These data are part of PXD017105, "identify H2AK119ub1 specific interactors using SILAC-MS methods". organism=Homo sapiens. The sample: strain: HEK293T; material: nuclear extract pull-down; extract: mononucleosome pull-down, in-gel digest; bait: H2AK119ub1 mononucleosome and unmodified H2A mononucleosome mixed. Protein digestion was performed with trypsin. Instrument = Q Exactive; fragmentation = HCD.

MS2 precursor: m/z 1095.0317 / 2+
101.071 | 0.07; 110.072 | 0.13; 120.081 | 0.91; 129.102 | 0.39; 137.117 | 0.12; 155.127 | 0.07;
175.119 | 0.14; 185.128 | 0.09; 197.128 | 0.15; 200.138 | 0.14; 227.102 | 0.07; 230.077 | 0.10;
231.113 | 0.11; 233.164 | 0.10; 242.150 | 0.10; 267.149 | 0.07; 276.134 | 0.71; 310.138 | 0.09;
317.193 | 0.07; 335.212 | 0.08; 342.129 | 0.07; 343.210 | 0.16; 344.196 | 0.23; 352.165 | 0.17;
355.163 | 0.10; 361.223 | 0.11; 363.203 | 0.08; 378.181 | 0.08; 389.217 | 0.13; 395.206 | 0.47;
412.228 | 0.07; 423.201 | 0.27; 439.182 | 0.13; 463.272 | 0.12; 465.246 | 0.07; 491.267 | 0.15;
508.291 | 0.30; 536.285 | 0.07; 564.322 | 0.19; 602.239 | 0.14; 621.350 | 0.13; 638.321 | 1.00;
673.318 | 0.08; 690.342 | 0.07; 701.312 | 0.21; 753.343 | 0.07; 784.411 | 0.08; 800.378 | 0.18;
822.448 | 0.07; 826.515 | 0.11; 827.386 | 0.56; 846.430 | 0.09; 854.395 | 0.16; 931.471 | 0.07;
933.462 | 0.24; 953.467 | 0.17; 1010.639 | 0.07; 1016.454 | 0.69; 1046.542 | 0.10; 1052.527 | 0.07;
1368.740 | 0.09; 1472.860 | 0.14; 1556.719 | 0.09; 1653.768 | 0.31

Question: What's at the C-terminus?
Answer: Lysine [K].

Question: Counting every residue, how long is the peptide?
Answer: 19 residues in total.

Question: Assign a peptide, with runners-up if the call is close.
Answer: AGFFLPPDEYVVTDPEQEK[+8.0142] [99%]

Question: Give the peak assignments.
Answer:
y1+	155.127
y3+	412.228
y5+	638.321
y6+	753.343
y7+	854.395
y8+	953.467
y9+	1052.527
y13+	1556.719
y14+	1653.768
y14++	827.386
b3+	276.134
b4+	423.201
b5+	536.285
y1-H2O+	137.117
y3-NH3+	395.206
a2+	101.071
a5+	508.291
internal PE	227.102
internal PPD	310.138
internal PDE	342.129
internal GFF	352.165
internal PEQ	355.163
internal PPDE	439.182
internal GFFL	465.246
internal PPDEYV	701.312
imm F	120.081

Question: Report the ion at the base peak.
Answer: The ion y5+ accounts for m/z 638.321: the last 5 residues (PEQEK), charge 1+.

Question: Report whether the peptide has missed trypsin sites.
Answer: No, none.